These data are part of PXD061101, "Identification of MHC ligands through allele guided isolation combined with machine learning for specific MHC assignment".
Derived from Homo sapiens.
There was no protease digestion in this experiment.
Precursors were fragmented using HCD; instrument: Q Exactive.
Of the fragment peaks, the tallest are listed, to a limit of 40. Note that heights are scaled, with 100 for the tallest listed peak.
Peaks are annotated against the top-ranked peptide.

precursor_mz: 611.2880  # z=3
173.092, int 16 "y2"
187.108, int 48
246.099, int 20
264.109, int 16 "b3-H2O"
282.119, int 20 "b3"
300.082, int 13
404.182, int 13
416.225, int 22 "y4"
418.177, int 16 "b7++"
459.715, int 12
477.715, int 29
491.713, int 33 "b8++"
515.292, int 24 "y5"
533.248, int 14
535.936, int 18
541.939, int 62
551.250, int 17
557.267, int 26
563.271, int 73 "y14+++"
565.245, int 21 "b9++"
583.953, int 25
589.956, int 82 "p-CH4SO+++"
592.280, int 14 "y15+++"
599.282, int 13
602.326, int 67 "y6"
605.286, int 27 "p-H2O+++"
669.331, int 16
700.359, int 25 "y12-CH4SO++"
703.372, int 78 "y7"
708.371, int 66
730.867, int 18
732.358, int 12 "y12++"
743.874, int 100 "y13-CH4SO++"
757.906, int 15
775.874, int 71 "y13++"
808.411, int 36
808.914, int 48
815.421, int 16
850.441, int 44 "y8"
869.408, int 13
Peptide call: GSHSM(ox)RYFFTSVSRPG
Confidence: 99%
PTMs: oxidation on M5; Chemical formula: C80H118N24O24S; Precursor error: -2.7 ppm; Source protein: HLA class I histocompatibility antigen, A alpha chain (HLA-A, P04439); Residues: 25-40; Organism: Homo sapiens; Measured neutral mass: 1830.842 Da; Order not fixed by the main ion series: M5-Y7, S13-R14, P15-G16